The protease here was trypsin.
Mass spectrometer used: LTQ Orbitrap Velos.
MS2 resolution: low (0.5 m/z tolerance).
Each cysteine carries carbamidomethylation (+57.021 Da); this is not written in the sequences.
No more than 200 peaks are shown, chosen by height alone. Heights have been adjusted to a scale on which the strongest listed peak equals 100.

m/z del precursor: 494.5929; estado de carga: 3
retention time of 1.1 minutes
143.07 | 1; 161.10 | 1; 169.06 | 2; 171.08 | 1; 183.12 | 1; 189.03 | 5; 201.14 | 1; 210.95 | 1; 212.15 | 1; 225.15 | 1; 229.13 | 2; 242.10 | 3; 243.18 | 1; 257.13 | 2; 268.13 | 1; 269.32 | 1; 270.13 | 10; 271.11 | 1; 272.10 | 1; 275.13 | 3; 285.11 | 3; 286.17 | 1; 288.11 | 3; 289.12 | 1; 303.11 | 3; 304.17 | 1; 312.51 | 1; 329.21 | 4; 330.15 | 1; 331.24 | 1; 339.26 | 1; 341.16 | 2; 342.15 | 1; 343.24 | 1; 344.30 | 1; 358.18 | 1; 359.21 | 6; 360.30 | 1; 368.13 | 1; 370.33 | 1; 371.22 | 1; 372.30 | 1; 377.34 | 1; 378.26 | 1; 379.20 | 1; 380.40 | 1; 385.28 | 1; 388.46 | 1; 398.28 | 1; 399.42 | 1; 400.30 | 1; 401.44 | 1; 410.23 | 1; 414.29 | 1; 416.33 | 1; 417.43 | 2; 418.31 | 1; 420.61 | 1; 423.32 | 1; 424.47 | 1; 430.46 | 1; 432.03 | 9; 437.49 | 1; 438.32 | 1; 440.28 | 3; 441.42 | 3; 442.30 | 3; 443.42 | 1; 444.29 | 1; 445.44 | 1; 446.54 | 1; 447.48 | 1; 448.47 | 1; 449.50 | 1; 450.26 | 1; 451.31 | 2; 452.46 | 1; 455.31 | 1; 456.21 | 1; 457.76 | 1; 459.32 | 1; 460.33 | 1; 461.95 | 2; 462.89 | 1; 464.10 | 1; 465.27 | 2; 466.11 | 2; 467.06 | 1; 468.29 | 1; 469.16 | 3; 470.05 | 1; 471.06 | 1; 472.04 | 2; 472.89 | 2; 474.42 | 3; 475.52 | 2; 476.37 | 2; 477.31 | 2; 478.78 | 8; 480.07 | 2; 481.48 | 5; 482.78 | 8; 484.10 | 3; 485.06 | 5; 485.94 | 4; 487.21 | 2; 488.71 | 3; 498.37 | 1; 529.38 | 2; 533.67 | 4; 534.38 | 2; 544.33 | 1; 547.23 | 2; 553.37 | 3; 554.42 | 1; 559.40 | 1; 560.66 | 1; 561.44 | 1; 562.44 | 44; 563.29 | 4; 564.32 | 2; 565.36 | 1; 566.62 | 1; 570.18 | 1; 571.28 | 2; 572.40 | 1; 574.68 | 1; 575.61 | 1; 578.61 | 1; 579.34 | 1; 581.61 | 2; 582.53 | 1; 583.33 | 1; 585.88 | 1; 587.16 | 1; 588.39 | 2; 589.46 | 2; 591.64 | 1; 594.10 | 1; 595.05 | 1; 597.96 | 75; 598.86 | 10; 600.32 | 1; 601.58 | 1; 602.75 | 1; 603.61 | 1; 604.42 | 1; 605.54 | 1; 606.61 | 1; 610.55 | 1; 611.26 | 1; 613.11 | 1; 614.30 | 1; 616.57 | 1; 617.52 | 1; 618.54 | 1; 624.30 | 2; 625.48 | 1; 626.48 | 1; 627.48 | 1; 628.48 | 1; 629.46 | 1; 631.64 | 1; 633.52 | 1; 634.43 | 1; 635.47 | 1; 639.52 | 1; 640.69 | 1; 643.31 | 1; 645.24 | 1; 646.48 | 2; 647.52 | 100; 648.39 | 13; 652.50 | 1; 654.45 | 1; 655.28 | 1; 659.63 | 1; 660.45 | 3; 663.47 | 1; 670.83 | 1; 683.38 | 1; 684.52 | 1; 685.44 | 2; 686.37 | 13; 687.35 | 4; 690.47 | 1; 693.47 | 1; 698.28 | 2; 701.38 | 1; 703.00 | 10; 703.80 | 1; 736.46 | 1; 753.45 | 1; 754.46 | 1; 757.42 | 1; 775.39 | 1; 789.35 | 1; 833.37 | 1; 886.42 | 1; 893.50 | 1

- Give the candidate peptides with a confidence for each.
  STVAGALEEALHQR
P(correct): 99%

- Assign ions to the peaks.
  y2	303.11
y3	440.28
y5	624.30
y10(2+)	562.44
y11(2+)	597.96
y12(2+)	647.52
y12(3+)	432.03
b2	189.03
b3	288.11
b4	359.21
b6	487.21
b10(2+)	465.27
y2-18	285.11
b3-18	270.13
b4 M+1	360.30

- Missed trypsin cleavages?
  There are none.

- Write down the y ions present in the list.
  y2, y3, y5, y10, y11 and y12.